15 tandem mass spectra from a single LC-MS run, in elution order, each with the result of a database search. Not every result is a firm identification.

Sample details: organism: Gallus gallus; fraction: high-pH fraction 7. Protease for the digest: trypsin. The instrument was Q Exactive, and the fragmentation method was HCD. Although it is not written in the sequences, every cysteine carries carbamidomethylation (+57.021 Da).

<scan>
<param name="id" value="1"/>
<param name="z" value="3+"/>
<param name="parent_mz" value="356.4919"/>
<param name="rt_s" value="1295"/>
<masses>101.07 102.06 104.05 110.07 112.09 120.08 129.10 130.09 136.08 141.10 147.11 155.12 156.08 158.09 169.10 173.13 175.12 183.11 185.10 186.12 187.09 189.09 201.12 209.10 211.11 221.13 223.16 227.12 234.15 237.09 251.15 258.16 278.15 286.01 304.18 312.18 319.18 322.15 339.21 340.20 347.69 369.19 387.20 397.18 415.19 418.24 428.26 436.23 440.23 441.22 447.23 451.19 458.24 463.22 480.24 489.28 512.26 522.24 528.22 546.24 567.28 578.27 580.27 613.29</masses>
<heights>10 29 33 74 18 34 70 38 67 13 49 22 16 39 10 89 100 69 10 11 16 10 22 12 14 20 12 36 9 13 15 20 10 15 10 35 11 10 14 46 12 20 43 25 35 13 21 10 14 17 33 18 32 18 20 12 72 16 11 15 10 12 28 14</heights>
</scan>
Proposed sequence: EREMAEM(+15.99)R
ID confidence: 85%
Mods: oxidation on M7 | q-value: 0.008 | Order not shown by the fragments: E1-E3, A5-M7
Peak identities: 175.12 (y(1)); 387.20 (a(3)); 158.09 (y(1)-NH3); 415.19 (b(3)); 104.05 (imm(M)); 458.24 (y(4)-CH4SO); 102.06 (a(1)); 397.18 (b(3)-H2O); 258.16 (a(2)); 112.09 (imm(R-NH3)); 522.24 (y(4)); 546.24 (b(4)); 528.22 (b(4)-H2O)

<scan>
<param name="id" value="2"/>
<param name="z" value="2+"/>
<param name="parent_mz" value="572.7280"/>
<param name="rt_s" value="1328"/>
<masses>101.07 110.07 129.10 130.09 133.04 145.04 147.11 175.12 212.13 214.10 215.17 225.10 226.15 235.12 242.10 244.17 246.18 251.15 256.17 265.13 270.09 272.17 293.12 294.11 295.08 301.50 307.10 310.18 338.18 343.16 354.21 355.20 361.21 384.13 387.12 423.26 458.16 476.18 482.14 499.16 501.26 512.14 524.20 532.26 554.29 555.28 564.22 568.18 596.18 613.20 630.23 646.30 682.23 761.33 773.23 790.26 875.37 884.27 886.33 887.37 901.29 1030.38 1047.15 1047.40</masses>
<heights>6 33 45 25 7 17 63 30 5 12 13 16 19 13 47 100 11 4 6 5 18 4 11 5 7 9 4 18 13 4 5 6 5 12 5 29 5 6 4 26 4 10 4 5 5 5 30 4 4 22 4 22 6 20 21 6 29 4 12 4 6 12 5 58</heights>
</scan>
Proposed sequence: no reliable match

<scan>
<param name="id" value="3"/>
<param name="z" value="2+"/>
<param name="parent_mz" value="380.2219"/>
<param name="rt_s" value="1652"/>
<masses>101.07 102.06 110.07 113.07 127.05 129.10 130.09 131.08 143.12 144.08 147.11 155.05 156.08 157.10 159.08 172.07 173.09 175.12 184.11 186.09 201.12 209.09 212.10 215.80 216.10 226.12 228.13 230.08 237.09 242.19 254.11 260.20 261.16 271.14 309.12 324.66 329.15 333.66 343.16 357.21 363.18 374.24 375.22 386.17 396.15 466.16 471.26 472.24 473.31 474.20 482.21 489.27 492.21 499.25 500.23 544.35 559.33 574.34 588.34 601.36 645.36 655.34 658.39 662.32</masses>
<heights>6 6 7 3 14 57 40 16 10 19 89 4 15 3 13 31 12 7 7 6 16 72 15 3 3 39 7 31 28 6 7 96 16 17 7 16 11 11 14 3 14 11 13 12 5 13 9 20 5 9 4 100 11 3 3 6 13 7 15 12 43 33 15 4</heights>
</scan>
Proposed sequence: TGGAVLNK
ID confidence: 98%
Mods: none | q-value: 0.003 | Source protein: ATP-dependent RNA helicase DDX1 (DDX1, Q90WU3) | Order not shown by the fragments: none
Peak identities: 147.11 (y(1)); 129.10 (y(1)-H2O); 130.09 (y(1)-NH3); 261.16 (y(2)); 131.08 (a(2)); 658.39 (y(7)); 159.08 (b(2)); 601.36 (y(6)); 374.24 (y(3)); 544.35 (y(5)); 473.31 (y(4)); 216.10 (b(3)); 357.21 (y(3)-NH3)

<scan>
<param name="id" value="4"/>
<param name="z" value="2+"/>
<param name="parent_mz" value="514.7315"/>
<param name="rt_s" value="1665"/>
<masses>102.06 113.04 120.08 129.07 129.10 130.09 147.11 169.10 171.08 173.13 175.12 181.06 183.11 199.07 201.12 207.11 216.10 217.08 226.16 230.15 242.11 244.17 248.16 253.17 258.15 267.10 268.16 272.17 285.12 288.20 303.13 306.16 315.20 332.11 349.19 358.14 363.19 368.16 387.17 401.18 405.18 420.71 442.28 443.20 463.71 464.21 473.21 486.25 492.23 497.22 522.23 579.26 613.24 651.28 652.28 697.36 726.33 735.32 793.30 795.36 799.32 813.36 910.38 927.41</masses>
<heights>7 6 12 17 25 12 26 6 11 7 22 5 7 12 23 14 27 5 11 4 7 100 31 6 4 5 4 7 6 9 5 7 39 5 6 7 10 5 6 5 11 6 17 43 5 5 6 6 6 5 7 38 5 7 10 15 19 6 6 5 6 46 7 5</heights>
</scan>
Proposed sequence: TNSFSEDTK
ID confidence: 99%
Mods: none | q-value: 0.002 | Source protein: Transport and Golgi organization protein 1 homolog (MIA3, A0A8V0YZN6) | Order not shown by the fragments: none
Peak identities: 813.36 (y(7)); 579.26 (y(5)); 248.16 (y(2)); 216.10 (b(2)); 147.11 (y(1)); 129.10 (y(1)-H2O); 726.33 (y(6)); 130.09 (y(1)-NH3); 120.08 (imm(F)); 199.07 (b(2)-NH3); 363.19 (y(3)); 910.38 (y(8)-NH3); 102.06 (imm(E)); 285.12 (b(3)-H2O); 492.23 (y(4)); 795.36 (y(7)-H2O); 332.11 (SED internal); 303.13 (b(3)); 464.21 (y(8)++); 927.41 (y(8)); 230.15 (y(2)-H2O)

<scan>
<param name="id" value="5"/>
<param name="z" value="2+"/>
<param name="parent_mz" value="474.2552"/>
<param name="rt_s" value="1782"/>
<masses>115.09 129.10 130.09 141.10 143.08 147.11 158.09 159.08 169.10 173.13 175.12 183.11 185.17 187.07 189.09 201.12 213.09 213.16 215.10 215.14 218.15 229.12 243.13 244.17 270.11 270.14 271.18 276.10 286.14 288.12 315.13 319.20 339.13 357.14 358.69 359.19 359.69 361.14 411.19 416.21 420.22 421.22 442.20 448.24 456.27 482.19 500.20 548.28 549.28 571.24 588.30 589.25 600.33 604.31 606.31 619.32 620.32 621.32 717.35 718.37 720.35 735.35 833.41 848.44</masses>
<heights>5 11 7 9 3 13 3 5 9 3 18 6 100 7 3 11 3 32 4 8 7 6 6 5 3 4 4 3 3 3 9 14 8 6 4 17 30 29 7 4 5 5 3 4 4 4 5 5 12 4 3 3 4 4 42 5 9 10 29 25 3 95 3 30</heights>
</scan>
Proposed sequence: VLEGTETAK
ID confidence: 99%
Mods: none | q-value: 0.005 | Source protein: Mitochondrial ribosomal protein S22 (MRPS22, A0A8V1A408) | Order not shown by the fragments: none
Peak identities: 185.17 (a(2)); 735.35 (y(7)); 606.31 (y(6)); 213.16 (b(2)); 848.44 (y(8)); 717.35 (y(7)-H2O); 319.20 (y(3)); 147.11 (y(1)); 549.28 (y(5)); 129.10 (y(1)-H2O); 201.12 (y(2)-NH3); 215.14 (LE-CO internal); 130.09 (y(1)-NH3); 218.15 (y(2)); 187.07 (EG internal); 243.13 (LE internal); 159.08 (GT internal); 448.24 (y(4)); 416.21 (y(8)-NH3++); 270.11 (EGT-H2O internal); 588.30 (y(6)-H2O); 288.12 (EGT internal)

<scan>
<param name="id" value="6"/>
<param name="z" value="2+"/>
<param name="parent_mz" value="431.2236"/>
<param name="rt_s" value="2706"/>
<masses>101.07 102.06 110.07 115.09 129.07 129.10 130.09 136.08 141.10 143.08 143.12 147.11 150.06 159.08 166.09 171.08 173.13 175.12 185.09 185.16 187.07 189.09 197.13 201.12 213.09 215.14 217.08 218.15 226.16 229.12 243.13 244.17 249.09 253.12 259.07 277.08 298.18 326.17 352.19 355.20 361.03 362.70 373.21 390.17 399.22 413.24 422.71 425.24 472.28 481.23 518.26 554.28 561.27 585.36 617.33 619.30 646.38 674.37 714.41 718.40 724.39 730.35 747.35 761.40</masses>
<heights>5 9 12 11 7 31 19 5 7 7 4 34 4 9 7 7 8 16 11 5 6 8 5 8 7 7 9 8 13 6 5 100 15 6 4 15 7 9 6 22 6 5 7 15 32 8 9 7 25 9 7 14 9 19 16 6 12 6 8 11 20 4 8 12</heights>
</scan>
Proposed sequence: M(+15.99)ELVEPK
ID confidence: 98%
Mods: oxidation on M1 | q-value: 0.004 | Source protein: DIS3 homolog, exosome endoribonuclease and 3'-5' exoribonuclease (DIS3, A0A8V0X405) | Order not shown by the fragments: M1-E2
Peak identities: 244.17 (y(2)); 147.11 (y(1)); 399.22 (precursor-CH4SO++); 129.10 (y(1)-H2O); 472.28 (y(4)); 355.20 (y(3)-H2O); 130.09 (y(1)-NH3); 585.36 (y(5)); 249.09 (a(2)); 390.17 (b(3)); 277.08 (b(2)); 554.28 (b(5)-CH4SO); 226.16 (y(2)-H2O); 102.06 (imm(E)); 326.17 (b(3)-CH4SO); 422.71 (precursor-NH3++); 373.21 (y(3)); 213.09 (b(2)-CH4SO); 425.24 (b(4)-CH4SO); 259.07 (b(2)-H2O)

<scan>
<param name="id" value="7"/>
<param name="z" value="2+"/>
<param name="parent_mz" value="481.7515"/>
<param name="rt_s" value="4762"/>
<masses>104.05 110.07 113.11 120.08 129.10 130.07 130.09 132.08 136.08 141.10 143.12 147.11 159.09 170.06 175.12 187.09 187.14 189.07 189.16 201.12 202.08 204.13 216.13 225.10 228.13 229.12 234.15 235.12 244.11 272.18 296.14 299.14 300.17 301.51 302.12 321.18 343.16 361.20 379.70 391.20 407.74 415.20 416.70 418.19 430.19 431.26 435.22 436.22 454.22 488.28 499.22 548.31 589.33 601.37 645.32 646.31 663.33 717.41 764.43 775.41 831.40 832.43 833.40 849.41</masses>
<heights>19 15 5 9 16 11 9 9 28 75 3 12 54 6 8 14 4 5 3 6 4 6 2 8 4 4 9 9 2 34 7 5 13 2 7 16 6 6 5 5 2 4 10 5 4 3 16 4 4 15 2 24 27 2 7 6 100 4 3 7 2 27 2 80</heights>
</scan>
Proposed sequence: IWDLNSSK
ID confidence: 99%
Mods: none | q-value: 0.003 | Order not shown by the fragments: none
Peak identities: 663.33 (y(6)); 849.41 (y(7)); 159.09 (imm(W)); 272.18 (a(2)); 548.31 (y(5)); 435.22 (y(4)); 129.10 (y(1)-H2O); 321.18 (y(3)); 300.17 (b(2)); 147.11 (y(1)); 416.70 (y(7)-NH3++); 130.09 (y(1)-NH3); 234.15 (y(2)); 645.32 (y(6)-H2O); 302.12 (WD internal); 343.16 (DLN internal); 646.31 (y(6)-NH3); 201.12 (DL-CO internal); 418.19 (y(4)-NH3); 430.19 (DLNS internal); 415.20 (b(3)); 202.08 (NS internal); 228.13 (LN internal); 229.12 (DL internal); 216.13 (y(2)-H2O); 831.40 (y(7)-H2O)

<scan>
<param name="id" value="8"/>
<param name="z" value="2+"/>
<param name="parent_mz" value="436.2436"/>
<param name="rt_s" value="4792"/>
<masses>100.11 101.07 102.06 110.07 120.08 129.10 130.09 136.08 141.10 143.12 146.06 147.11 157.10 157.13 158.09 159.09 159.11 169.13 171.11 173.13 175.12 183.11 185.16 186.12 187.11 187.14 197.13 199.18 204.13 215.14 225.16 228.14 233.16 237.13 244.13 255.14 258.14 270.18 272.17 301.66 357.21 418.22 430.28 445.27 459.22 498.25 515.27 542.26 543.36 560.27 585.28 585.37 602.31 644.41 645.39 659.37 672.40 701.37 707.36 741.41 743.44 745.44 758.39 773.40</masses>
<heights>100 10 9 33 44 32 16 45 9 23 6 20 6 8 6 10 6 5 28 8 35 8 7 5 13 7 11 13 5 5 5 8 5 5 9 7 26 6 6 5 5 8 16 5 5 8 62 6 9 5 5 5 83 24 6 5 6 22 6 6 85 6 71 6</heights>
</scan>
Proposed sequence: LGVSPGWR
ID confidence: 95%
Mods: none | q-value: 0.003 | Order not shown by the fragments: G6-W7
Peak identities: 602.31 (y(5)); 758.39 (y(7)); 515.27 (y(4)); 175.12 (y(1)); 171.11 (b(2)); 258.14 (y(4)++); 143.12 (a(2)); 701.37 (y(6)); 159.09 (imm(W)); 244.13 (GVS internal); 498.25 (y(4)-NH3); 418.22 (y(3)); 270.18 (b(3)); 158.09 (y(1)-NH3); 585.28 (y(5)-NH3); 301.66 (y(5)++); 357.21 (b(4))

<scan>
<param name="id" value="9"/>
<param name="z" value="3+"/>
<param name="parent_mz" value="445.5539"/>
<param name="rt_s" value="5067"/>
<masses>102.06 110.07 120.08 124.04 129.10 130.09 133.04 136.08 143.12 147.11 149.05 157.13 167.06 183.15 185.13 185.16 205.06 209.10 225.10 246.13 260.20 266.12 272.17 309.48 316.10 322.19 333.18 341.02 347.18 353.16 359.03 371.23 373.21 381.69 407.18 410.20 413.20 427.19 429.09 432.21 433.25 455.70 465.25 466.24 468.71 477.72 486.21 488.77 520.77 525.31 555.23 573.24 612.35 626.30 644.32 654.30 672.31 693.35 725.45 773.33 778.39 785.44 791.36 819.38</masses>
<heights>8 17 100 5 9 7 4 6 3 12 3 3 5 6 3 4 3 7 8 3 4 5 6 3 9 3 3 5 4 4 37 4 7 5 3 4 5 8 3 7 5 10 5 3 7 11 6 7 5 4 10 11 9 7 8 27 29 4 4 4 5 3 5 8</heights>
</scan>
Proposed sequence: no reliable match

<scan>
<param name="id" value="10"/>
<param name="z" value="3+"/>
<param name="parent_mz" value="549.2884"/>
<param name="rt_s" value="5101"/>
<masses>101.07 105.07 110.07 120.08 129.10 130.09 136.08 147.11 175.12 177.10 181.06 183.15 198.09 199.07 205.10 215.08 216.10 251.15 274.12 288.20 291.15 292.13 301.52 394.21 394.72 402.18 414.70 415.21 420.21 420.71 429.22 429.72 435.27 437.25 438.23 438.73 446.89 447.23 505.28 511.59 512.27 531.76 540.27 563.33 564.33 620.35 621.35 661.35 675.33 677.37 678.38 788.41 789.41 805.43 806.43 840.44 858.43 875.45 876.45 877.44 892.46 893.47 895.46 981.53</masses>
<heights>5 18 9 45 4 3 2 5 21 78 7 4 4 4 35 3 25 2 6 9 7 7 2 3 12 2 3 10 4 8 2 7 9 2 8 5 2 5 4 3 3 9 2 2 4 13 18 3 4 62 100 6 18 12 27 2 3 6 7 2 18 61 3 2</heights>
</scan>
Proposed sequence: no peptide assigned

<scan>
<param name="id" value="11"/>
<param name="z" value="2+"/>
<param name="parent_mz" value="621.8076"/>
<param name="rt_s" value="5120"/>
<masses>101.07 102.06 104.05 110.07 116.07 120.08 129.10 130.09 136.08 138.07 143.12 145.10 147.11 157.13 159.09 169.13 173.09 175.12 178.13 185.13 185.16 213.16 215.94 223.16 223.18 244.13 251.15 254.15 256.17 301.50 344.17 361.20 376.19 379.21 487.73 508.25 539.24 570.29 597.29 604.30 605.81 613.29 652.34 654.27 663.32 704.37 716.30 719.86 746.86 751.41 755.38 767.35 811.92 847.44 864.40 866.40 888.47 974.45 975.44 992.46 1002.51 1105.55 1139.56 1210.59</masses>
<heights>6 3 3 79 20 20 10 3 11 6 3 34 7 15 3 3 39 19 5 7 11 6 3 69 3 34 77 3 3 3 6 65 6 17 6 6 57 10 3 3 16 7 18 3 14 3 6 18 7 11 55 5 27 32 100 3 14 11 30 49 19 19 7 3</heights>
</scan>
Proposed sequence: HLQPLDGFCR
ID confidence: 98%
Mods: only the fixed ones | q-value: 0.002 | Source protein: Tripartite motif containing 47 (TRIM47, A0A8V1ANT4) | Order not shown by the fragments: G7-C9
Peak identities: 864.40 (y(7)); 110.07 (imm(H)); 251.15 (b(2)); 223.16 (a(2)); 361.20 (b(3)-H2O); 539.24 (y(4)); 992.46 (y(8)); 975.44 (y(8)-NH3); 120.08 (imm(F)); 1105.55 (y(9)); 175.12 (y(1)); 379.21 (b(3)); 974.45 (y(8)-H2O); 613.29 (precursor-NH3++); 487.73 (y(8)-H2O++); 101.07 (imm(Q)); 767.35 (y(6)); 704.37 (b(6)); 654.27 (y(5))

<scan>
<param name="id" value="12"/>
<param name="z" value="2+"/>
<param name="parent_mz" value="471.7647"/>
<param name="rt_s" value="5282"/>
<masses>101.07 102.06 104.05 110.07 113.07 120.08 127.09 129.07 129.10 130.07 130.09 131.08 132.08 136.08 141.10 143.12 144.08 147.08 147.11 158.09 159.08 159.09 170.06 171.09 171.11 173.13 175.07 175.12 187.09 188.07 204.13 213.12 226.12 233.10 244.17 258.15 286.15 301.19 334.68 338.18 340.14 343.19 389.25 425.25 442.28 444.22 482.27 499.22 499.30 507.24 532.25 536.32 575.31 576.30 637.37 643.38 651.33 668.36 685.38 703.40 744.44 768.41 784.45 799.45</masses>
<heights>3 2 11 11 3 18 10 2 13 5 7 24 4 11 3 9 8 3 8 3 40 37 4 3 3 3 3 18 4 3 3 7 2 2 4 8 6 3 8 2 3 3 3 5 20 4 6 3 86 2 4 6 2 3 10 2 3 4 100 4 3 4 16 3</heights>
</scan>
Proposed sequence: SAVWGPGLR
ID confidence: 65%
Peak identities: 685.38 (y(6)); 499.30 (y(5)); 159.08 (b(2)); 159.09 (imm(W)); 131.08 (a(2)); 442.28 (y(4)); 175.12 (y(1)); 784.45 (y(7)); 143.12 (AV-CO internal); 258.15 (b(3)); 334.68 (y(6)-NH3++); 482.27 (y(5)-NH3); 286.15 (VW internal); 425.25 (y(4)-NH3); 668.36 (y(6)-NH3); 444.22 (b(4)); 768.41 (b(8)); 343.19 (y(6)++); 158.09 (y(1)-NH3); 171.11 (AV internal)

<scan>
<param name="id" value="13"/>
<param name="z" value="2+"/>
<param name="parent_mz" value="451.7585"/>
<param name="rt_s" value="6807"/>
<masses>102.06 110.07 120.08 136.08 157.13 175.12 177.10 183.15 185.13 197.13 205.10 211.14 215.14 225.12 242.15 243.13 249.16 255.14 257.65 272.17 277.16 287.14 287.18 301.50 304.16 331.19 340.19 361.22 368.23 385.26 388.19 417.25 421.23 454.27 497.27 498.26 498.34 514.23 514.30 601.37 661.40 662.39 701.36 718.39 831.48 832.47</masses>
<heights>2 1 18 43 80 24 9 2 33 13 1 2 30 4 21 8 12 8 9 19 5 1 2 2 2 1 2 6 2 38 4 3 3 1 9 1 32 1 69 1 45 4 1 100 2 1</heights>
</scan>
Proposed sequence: ALGFPLER
ID confidence: 90%
Mods: none | Order not shown by the fragments: none
Peak identities: 718.39 (y(6)); 157.13 (a(2)); 514.30 (y(4)); 185.13 (b(2)); 215.14 (LE-CO internal); 175.12 (y(1)); 242.15 (b(3)); 120.08 (imm(F)); 497.27 (y(4)-NH3); 257.65 (y(4)++); 177.10 (GF-CO internal); 243.13 (LE internal); 225.12 (LE-H2O internal); 417.25 (y(3)); 183.15 (PL-CO internal); 831.48 (y(7)); 340.19 (PLE internal); 102.06 (imm(E)); 211.14 (PL internal); 304.16 (y(2)); 205.10 (GF internal); 701.36 (y(6)-NH3); 287.14 (y(2)-NH3)

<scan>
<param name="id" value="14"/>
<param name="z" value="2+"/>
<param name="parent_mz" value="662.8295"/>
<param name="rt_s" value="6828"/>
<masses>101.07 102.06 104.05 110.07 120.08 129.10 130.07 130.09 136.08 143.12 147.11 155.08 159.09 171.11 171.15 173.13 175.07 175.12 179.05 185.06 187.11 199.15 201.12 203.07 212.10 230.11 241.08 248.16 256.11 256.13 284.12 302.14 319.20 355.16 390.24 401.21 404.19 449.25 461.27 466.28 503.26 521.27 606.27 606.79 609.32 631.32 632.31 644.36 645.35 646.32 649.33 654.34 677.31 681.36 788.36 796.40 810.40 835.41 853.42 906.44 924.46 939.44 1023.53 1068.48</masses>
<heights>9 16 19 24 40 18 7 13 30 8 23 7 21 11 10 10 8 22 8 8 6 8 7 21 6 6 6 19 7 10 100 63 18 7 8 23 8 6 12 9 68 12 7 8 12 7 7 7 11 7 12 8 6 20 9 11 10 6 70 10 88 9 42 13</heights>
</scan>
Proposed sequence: unassigned

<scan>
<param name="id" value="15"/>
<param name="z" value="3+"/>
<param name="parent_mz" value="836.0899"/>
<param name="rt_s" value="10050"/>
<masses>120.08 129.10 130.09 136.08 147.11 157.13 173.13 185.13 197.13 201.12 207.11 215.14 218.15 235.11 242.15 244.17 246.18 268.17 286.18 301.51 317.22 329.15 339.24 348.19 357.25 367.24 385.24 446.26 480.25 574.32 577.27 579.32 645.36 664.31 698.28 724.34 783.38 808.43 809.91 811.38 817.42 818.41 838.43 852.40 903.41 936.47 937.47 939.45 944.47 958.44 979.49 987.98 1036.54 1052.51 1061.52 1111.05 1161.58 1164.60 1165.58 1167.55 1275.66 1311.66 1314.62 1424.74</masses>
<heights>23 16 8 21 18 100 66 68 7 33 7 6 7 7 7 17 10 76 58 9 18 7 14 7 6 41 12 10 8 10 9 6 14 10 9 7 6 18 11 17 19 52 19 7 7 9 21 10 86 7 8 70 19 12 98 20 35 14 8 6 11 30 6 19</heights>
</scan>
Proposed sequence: unknown